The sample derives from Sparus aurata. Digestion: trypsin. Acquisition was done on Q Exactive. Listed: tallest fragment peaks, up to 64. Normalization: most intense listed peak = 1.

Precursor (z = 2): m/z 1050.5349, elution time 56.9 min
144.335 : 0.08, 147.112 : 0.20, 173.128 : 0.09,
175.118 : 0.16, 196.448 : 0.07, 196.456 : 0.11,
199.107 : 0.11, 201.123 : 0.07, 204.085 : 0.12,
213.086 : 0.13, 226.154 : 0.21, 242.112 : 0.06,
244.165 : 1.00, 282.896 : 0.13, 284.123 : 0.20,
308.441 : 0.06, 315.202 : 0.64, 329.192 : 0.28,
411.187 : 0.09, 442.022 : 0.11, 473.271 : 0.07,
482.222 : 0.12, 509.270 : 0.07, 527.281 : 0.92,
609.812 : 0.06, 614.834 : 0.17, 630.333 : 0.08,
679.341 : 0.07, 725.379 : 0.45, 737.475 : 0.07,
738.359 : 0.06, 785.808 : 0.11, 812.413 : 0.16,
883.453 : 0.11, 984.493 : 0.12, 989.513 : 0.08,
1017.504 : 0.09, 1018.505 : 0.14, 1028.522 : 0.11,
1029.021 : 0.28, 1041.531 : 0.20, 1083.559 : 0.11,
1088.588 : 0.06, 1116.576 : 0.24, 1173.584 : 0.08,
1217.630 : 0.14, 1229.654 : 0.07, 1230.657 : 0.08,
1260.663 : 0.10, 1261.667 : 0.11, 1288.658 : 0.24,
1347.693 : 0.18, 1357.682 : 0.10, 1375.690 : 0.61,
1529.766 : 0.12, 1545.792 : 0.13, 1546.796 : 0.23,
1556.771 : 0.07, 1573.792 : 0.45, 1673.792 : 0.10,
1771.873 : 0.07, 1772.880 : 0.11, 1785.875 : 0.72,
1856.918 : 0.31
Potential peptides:
1) TARPFGGGSSVVTASPTPDAPK	secure, 99%
PTMs: none; Calculated mass: 2099.0647 Da; Precursor error: -4.5 ppm; Share of listed intensity explained: 80%; Protein: PDZ and LIM domain 5b (PDLIM5, A0A671XU18); Position in protein: 130-151; Residues whose order the peaks leave open: T1-R3, P4-G6, G7-V11, P16-T17, P18-D19
Fragment matches: 147.112 -> y1 +K, 244.165 -> y2 +P, 315.202 -> y3 +A, 527.281 -> y5 +PD, 725.379 -> y7 +PT, 812.413 -> y8 +S, 883.453 -> y9 +A, 984.493 -> y10 +T, 1083.559 -> y11 +V, 1771.873 -> y19, 329.192 -> b3 +TAR, 630.333 -> b6 +PFG, 1017.504 -> b11, 1116.576 -> b12 +V, 1217.630 -> b13 +T, 1288.658 -> b14 +A, 1375.690 -> b15 +S, 1573.792 -> b17 +PT, 1785.875 -> b19 +PD, 1856.918 -> b20 +A, 226.154 -> y2-H2O, 509.270 -> y5-H2O, 1357.682 -> b15-H2O, 679.341 -> b15-H2O^2, 1556.771 -> b17-NH3, 989.513 -> a11, 1088.588 -> a12, 1260.663 -> a14, 1347.693 -> a15, 1545.792 -> a17, 1041.531 -> p-H2O^2, 173.128 -> internal-VT-CO, 199.107 -> internal-PT, 201.123 -> internal-VT, 213.086 -> internal-PD, 284.123 -> internal-PDA, 411.187 -> internal-PTPD, 482.222 -> internal-PTPDA, 1261.667 -> a14 iso1, 1546.796 -> a17 iso1, 1772.880 -> y19 iso1